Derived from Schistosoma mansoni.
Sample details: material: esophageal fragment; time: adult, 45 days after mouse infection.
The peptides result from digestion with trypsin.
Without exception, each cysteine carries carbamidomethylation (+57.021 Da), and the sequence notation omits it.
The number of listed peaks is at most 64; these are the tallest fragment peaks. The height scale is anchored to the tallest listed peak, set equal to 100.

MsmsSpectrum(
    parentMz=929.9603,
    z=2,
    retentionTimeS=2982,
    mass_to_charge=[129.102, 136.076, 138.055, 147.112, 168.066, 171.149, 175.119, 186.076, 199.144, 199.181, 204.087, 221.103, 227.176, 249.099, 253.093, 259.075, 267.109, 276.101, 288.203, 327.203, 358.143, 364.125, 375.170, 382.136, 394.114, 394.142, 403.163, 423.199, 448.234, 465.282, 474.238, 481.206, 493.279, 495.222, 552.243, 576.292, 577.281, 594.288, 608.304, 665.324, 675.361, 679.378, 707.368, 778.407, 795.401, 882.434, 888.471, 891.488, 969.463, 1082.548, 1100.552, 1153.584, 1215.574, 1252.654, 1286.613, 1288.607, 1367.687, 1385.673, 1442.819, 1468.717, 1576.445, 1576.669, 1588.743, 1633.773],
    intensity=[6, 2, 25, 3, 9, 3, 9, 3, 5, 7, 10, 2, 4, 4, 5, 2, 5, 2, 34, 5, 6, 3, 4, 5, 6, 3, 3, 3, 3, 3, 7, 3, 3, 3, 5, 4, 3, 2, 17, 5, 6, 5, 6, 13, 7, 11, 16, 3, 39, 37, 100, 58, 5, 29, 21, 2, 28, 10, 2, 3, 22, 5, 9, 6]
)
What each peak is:
175.119: y_1 +R
288.203: y_2 +L
448.234: y_3 +C
576.292: y_4 +Q
675.361: y_5 +V
888.471: y_7 +NV
1100.552: y_9 +PD
1215.574: y_10 +D
1286.613: y_11 +A
1385.673: y_12 +V
199.144: b_2 +VV
327.203: b_3 +Q
474.238: b_4 +M(ox)
1082.548: y_9-H2O
1468.717: y_13-CH4SO
171.149: a_2
276.101: internal-QM(ox)
375.170: internal-VQM(ox)
Best hit: VVQM(ox)VADPDNVVQCLR
Assignment confidence: 99%
Modified residues: oxidation on M4 | Molecular formula: C77H131N23O26S2 | Calculated mass: 1857.9077 Da | Residues the ladder does not order: P8-D9, N10-V11